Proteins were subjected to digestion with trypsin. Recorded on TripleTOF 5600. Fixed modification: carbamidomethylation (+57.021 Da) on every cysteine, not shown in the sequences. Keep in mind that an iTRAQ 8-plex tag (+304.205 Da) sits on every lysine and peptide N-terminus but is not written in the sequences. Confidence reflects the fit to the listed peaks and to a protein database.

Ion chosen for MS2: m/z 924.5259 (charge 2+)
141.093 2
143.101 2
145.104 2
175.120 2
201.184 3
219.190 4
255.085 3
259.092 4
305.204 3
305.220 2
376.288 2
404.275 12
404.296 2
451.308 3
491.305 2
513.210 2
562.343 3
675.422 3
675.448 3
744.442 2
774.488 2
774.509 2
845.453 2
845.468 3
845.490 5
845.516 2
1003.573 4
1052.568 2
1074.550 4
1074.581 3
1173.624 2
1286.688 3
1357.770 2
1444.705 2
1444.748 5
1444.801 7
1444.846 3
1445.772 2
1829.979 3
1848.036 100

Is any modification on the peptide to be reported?
None to report.

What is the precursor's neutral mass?
First m/z − 1.00728, then × 2: 1847.037 Da.

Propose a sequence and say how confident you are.
VSALVNDTIGTLAGGR (99%)

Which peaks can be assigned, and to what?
[(175.120, "y1"), (376.288, "a1"), (404.275, "b1"), (491.305, "b2"), (562.343, "b3"), (675.422, "b4"), (744.442, "y8"), (774.509, "b5"), (845.490, "y9"), (1003.573, "b7"), (1074.550, "y11"), (1173.624, "y12"), (1286.688, "y13"), (1357.770, "y14"), (1444.801, "y15")]